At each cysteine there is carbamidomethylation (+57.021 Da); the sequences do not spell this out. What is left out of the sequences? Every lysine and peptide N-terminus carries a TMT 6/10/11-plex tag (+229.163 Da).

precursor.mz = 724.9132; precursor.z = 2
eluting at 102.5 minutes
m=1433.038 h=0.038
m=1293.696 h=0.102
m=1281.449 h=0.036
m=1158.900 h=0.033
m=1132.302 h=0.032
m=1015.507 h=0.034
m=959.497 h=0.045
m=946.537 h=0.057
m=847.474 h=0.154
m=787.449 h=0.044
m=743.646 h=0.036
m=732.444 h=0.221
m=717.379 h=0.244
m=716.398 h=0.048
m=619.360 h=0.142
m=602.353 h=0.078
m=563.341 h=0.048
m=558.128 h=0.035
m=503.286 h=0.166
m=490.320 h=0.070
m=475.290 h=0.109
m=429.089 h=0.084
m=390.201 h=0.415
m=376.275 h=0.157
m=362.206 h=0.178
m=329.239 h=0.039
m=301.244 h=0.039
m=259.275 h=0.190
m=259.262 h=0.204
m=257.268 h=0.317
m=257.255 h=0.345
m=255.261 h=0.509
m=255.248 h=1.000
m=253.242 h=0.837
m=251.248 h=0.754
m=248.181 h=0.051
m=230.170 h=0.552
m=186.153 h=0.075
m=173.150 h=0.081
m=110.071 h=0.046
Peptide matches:
  CIVN[Deamidated]LEGGK (near certain)
Monoisotopic mass: 1447.8110 Da | Share of listed intensity explained: 34% | Cleavages seen: 7 of 8 | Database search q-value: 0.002 | Protein: Fatty acid-binding protein, liver-type (A0A3Q2GN34) | Protein's organism: Cyprinodon variegatus | Measured neutral mass: 1447.812 Da | Order not fixed by the main ion series: none
Labelled peaks: 376.28 is y1; 490.32 is y3; 619.36 is y4; 732.44 is y5; 847.47 is y6; 946.54 is y7; 390.20 is b1; 503.29 is b2; 602.35 is b3; 717.38 is b4; 959.50 is b6; 362.21 is a1; 475.29 is a2; 716.40 is precursor-NH3++; 230.17 is cleaved tag

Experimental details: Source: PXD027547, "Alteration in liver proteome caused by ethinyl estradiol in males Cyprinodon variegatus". The sample originates from Cyprinodon variegatus. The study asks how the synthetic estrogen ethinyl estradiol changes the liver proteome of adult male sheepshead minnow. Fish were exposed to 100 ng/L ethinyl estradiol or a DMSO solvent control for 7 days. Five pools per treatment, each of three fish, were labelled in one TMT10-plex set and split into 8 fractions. Sample conditions: run type: fraction series; material: liver; sex: male; TMT mix: 5 ethinyl estradiol 100 ng/L pools and 5 solvent control (DMSO) pools; time: 7 days exposure. Digestion was done with trypsin. Mass spectrometer: LTQ Orbitrap Elite.